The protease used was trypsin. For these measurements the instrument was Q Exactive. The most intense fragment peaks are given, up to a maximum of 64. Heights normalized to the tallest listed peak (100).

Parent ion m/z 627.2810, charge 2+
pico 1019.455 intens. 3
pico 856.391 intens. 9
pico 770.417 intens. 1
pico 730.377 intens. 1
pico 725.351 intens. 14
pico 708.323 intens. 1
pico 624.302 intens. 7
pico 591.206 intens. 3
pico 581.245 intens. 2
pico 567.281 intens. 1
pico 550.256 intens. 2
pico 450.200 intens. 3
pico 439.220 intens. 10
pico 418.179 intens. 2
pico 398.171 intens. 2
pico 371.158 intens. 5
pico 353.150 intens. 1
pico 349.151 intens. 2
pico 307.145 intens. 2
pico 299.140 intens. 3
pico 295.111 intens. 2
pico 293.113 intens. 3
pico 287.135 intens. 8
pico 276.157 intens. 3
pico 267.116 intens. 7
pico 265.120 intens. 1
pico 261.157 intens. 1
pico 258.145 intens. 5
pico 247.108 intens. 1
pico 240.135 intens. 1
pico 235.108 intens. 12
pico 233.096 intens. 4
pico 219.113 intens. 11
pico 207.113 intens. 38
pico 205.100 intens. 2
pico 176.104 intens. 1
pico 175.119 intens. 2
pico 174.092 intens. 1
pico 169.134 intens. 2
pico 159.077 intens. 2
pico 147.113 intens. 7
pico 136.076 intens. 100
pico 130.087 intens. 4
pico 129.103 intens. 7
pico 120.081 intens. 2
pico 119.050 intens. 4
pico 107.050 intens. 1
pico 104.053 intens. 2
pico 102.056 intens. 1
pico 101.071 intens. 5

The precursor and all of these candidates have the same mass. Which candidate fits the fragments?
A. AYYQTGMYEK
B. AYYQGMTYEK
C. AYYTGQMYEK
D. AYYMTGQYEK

D, sequence AYYMTGQYEK. Looking at matched b and y ions, we get 7 for A, 7 for B, 7 for C and 10 for D.

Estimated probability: 99%
Interpreted peaks:
101.071 imm Q
102.056 imm E
104.053 imm M
129.103 y1-H2O
130.087 y1-NH3
136.076 imm Y
147.113 y1
159.077 int TG
205.100 int MT-CO
207.113 a2
233.096 int MT
235.108 b2
258.145 y2-H2O
265.120 int YE-CO
267.116 int YM-CO
276.157 y2
287.135 int TGQ
293.113 int YE
295.111 int YM
349.151 int GQY
398.171 b3
418.179 int MTGQ
439.220 y3
450.200 int TGQY
550.256 y4-NH3
567.281 y4
624.302 y5
708.323 y6-NH3
725.351 y6
856.391 y7
1019.455 y8